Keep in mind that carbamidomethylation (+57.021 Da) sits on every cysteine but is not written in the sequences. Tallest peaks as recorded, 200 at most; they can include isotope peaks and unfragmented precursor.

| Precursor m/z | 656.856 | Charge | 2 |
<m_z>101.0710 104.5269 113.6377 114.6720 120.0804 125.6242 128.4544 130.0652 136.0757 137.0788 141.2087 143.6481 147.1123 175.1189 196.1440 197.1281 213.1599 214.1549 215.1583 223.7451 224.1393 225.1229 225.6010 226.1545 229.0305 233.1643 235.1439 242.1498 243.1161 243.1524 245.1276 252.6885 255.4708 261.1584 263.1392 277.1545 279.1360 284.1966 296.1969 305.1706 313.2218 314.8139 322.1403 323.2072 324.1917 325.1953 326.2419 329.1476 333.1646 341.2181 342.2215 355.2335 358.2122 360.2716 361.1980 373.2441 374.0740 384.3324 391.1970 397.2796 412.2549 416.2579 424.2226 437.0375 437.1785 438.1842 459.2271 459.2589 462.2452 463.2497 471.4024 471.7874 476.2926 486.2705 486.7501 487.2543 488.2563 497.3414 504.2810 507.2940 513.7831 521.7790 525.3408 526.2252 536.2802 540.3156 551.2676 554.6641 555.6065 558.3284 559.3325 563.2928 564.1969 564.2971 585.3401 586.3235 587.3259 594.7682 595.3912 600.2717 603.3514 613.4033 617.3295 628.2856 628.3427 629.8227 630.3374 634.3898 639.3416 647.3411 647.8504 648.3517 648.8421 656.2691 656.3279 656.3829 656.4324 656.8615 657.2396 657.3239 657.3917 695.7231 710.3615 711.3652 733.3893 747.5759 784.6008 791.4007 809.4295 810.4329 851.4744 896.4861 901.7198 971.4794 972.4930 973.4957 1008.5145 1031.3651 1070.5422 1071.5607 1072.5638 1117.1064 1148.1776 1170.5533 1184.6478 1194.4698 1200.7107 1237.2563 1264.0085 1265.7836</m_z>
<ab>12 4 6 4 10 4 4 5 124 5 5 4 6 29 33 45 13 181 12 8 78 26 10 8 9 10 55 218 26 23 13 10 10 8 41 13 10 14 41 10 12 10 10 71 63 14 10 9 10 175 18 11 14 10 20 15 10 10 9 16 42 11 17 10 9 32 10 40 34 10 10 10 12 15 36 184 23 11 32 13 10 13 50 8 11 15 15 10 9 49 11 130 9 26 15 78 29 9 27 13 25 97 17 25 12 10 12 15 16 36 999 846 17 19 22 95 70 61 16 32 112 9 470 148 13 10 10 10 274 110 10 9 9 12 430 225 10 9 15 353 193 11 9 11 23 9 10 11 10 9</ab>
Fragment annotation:
- y1, 175.1189
- y2, 361.1980
- y3, 462.2452
- y4, 563.2928
- y5, 710.3615
- y6, 809.4295
- y7, 972.4930
- y7²⁺, 486.7501
- y8, 1071.5607
- y8²⁺, 536.2802
- y9, 1184.6478
- b2, 242.1498
- b3, 341.2181
- b4, 504.2810
- b5, 603.3514
- b2-H2O, 224.1393
- b2-NH3, 225.1229
- b3-H2O, 323.2072
- b3-NH3, 324.1917
- b4-H2O, 486.2705
- b4-NH3, 487.2543
- b5-H2O, 585.3401
- b5-NH3, 586.3235
- b6-NH3, 733.3893
- a1, 101.0710
- a2, 214.1549
- a3, 313.2218
- precursor-H2O²⁺, 647.8504
- internal LV, 213.1599
- internal VY-CO, 235.1439
- internal VY, 263.1392
- imm F, 120.0804
- imm Y, 136.0757
- imm Y+i, 137.0788
- a2+i, 215.1583
- b2+i, 243.1524
- b3-NH3+i, 325.1953
- b3+i, 342.2215
- y3+i, 463.2497
- b4-NH3+i, 488.2563
- y4+i, 564.2971
- b5-NH3+i, 587.3259
- precursor-H2O²⁺+i, 648.3517
- y5+i, 711.3652
- y6+i, 810.4329
- y7+i, 973.4957
- y8+i, 1072.5638
Proposed sequence: QLVYVFTTWR (confidence 0.99)
Modified residues: none
Molecular formula: C64H93N15O15
Bond coverage: 9 of 9
Order not fixed by the main ion series: none

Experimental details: Experimental condition: run type: standard. Ion dissociation was performed by HCD. The peptides are synthetic standards.